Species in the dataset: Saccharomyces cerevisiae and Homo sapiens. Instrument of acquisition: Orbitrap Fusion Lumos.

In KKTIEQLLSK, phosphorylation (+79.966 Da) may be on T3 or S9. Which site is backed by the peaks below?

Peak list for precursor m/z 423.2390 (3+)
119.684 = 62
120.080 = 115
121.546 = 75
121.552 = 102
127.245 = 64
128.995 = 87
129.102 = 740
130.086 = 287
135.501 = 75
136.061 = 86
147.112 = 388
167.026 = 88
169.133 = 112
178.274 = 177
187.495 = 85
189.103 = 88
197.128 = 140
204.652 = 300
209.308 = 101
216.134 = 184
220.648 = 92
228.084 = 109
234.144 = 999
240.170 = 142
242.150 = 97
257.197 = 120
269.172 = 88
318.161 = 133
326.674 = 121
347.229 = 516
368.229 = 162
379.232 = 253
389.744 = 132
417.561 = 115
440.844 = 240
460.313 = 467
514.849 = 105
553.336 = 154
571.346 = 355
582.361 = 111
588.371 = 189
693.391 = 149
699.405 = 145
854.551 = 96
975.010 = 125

For y2 at 234.144, y3 at 347.229 and y4 at 460.313, T3 gives a match and placement on S9 gives none. Site: T3. Peptide: KKT(ph)IEQLLSK.

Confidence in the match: 99%
Peak identities:
129.102	b2++
130.086	y1-NH3
147.112	y1
216.134	y2-H2O
234.144	y2
240.170	b2-NH3
242.150	QL internal
257.197	b2
347.229	y3
417.561	parent-NH3+++
460.313	y4
571.346	y5-NH3
582.361	b5-H3PO4
588.371	y5
699.405	y6-H2O